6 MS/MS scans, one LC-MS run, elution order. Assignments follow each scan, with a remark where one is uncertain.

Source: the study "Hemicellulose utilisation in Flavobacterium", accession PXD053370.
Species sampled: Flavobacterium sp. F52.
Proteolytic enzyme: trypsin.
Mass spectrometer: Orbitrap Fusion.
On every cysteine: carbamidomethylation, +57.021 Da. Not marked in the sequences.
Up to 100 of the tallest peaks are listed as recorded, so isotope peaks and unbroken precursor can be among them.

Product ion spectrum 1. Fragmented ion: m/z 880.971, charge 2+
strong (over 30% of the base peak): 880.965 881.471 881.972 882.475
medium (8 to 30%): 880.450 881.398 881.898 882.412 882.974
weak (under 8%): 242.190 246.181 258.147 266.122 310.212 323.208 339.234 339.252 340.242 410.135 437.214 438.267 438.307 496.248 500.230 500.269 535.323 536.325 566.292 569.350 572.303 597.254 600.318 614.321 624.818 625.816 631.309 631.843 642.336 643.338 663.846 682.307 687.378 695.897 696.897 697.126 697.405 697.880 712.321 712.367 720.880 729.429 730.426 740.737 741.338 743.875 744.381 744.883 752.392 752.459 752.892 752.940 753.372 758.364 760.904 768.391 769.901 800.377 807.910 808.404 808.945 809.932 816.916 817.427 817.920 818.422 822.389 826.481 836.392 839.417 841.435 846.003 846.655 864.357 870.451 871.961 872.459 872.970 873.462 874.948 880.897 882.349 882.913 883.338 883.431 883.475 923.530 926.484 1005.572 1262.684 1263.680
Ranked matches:
* KPIVMQGHLDMVHQK, probability 90%
Matched intensity: 72%; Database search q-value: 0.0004
Peak labels:
m/z 881.471: p++ isotope
m/z 881.972: p++ 2nd isotope
m/z 880.965: p++
m/z 882.475: p++ 3rd isotope
m/z 872.459: p-NH3++
m/z 743.875: b13++
m/z 816.916: y14++
m/z 808.404: y14-NH3++
m/z 871.961: p-H2O++
m/z 807.910: b14++
m/z 768.391: y13++
m/z 438.307: b4
m/z 744.883: b13++ 2nd isotope
m/z 697.405: b6
m/z 744.381: b13++ isotope
m/z 339.234: b3
m/z 870.451: y7
m/z 258.147: y2-NH3
m/z 642.336: y5
m/z 643.338: y5 isotope
m/z 569.350: b5
m/z 310.212: internal PIV
Further peaks fit a co-eluting peptide: EEIKPNQPPPPPPPPK/2 at m/z 881.48, with y4 438.267, b4 500.269, y5 535.323, y7 729.429, y8 826.481, b7 839.417, y9 923.530, y12 1262.684

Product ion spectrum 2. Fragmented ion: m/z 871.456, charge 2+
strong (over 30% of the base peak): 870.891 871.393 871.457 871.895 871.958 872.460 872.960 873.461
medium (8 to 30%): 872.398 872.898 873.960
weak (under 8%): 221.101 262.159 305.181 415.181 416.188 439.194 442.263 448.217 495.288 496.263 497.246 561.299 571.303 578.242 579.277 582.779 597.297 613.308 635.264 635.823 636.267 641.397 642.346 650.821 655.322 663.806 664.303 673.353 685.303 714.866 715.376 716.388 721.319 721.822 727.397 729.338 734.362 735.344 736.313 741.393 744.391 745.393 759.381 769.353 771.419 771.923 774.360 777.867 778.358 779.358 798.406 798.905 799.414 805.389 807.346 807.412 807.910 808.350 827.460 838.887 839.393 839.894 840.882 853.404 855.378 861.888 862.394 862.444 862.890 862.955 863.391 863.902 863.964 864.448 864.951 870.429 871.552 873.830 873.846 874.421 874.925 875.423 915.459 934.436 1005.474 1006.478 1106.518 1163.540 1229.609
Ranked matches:
* AELKAEGKPEQIWDK, probability 99%
Matched intensity: 49%; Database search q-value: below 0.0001
Peak labels:
m/z 872.960: p++ 3rd isotope
m/z 871.457: p++
m/z 871.958: p++ isotope
m/z 872.460: p++ 2nd isotope
m/z 798.406: b14++
m/z 915.459: y7
m/z 798.905: b14++ isotope
m/z 771.419: y13++
m/z 862.444: p-H2O++
m/z 771.923: y13++ isotope
m/z 714.866: y12++
m/z 799.414: b14++ 2nd isotope
m/z 442.263: b4
m/z 642.346: b6
m/z 827.460: b8
m/z 1229.609: y10
m/z 448.217: y3
m/z 561.299: y4
m/z 495.288: b5-H2O
m/z 650.821: y11++

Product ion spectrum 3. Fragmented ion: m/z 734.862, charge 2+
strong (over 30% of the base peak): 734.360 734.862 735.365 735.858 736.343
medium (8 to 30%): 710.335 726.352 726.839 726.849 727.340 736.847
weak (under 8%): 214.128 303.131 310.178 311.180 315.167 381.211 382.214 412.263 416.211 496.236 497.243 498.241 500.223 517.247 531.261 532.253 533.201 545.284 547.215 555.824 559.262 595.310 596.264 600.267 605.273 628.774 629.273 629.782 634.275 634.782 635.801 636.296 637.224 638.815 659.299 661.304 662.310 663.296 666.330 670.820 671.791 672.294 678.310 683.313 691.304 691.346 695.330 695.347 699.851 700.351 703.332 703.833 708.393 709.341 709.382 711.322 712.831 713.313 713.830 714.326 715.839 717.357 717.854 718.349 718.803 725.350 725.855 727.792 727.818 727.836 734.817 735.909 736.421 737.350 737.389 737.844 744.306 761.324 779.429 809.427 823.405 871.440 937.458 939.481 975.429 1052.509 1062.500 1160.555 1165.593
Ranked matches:
* HSLEELTNHFNK, probability 90%
Matched intensity: 31%; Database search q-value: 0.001
Peak labels:
m/z 735.365: p++ isotope
m/z 734.862: p++
m/z 726.849: p-NH3++ isotope
m/z 726.352: p-NH3++
m/z 725.855: p-H2O++
m/z 666.330: y11++
m/z 709.341: b6
m/z 596.264: b5
m/z 691.346: b6-H2O
m/z 531.261: b9++
m/z 545.284: y4
Further peaks fit a co-eluting peptide: AKDFNDAGELVYK/2 at m/z 735.36, with y2 310.178, b3 315.167, b6 691.304, y6 708.393, y7 779.429, b11 1160.555

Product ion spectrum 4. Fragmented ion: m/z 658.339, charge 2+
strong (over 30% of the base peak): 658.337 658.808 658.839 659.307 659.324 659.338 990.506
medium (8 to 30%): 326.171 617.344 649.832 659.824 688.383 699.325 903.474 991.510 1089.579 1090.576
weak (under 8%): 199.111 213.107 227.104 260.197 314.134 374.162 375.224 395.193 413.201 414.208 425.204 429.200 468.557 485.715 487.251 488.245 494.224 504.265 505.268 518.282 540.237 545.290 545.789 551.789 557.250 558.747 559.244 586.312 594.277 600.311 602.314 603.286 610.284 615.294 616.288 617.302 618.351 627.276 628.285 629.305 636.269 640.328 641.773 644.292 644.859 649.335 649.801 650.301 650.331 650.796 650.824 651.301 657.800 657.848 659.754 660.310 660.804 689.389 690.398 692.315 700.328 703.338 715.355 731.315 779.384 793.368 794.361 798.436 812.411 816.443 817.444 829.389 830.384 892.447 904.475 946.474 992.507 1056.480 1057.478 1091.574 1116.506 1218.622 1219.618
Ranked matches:
* VQEVNEVEEIK, probability 80%
* something unlisted, probability 20%
Peak labels:
m/z 658.337: p++
m/z 658.839: p++ isotope
m/z 659.338: p++ 2nd isotope
m/z 699.325: b6
m/z 649.832: p-NH3++
m/z 617.344: y5
m/z 649.335: p-H2O++
m/z 1056.480: b9
m/z 650.331: p-NH3++ isotope
m/z 260.197: y2
m/z 618.351: y5 isotope
m/z 1057.478: b9 isotope
m/z 700.328: b6 isotope
m/z 518.282: y4
m/z 600.311: y5-NH3

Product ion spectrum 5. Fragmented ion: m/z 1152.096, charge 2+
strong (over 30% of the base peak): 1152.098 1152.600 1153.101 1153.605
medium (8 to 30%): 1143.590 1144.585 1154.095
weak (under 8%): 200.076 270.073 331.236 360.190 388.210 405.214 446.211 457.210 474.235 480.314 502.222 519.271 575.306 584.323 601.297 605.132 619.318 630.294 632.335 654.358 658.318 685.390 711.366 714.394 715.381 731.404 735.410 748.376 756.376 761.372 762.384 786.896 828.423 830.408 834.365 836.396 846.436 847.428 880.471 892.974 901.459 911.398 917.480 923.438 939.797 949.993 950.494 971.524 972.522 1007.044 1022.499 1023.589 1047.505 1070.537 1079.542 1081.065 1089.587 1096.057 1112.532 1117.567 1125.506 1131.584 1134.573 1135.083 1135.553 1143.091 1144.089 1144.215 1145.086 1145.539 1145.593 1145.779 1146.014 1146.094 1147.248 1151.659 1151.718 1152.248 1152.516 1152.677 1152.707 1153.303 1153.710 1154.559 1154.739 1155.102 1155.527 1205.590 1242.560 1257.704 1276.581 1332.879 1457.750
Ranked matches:
* QYLNVLDAETGKPIWEDAIK, probability 99%
Matched intensity: 83%; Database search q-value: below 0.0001
Peak labels:
m/z 1152.600: p++ isotope
m/z 1152.098: p++
m/z 1153.101: p++ 2nd isotope
m/z 1153.605: p++ 3rd isotope
m/z 1143.590: p-NH3++
m/z 1144.585: p-NH3++ 2nd isotope
m/z 1144.089: p-NH3++ isotope
m/z 1145.086: p-NH3++ 3rd isotope
m/z 846.436: b7
m/z 731.404: b6
m/z 971.524: y8
m/z 1143.091: p-H2O++
m/z 1070.537: b19-NH3++
m/z 601.297: b5-NH3
m/z 892.974: y16++
m/z 917.480: b8
m/z 1079.542: y19-NH3++
m/z 1257.704: y11
m/z 658.318: b12-NH3++
m/z 715.381: b13++
m/z 786.896: y14++
m/z 502.222: b4-NH3
m/z 761.372: y6
m/z 1022.499: b18++
m/z 331.236: y3
m/z 575.306: y5
m/z 405.214: b3
m/z 714.394: b6-NH3
m/z 828.423: b7-H2O
m/z 949.993: y17++
m/z 972.522: y8 isotope
m/z 1457.750: y13

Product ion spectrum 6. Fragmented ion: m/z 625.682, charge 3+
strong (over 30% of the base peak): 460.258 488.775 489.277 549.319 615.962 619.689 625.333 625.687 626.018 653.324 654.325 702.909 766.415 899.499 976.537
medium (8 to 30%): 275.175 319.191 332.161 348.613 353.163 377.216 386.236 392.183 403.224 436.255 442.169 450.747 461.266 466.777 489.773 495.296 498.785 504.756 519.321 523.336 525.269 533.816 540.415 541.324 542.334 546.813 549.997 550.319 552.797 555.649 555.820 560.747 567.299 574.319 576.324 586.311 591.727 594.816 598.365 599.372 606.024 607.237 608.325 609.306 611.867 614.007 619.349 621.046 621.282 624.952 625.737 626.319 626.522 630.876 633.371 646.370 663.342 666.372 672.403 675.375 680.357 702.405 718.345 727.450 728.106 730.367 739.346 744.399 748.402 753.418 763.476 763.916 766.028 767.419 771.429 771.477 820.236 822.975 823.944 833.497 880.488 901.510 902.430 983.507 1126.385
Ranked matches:
* KPSFPLTQPLLSYLDR, probability 99%
Matched intensity: 34%; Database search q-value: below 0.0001
Peak labels:
m/z 488.775: y8++
m/z 766.415: y6
m/z 899.499: b8
m/z 460.258: b4
m/z 489.277: y8++ isotope
m/z 653.324: y5
m/z 976.537: y8
m/z 619.689: p-H2O+++
m/z 753.418: b7-H2O
m/z 377.216: b7-H2O++
m/z 546.813: b10-NH3++
m/z 392.183: internal YLD
m/z 552.797: y9++
m/z 574.319: internal PLLSY
m/z 332.161: internal PSF
m/z 611.867: b11++
m/z 461.266: b4 isotope
m/z 767.419: y6 isotope
m/z 771.429: b7
m/z 748.402: y6-H2O
m/z 646.370: b12-H2O++
m/z 594.816: y10-NH3++
m/z 403.224: y3
m/z 498.785: b9++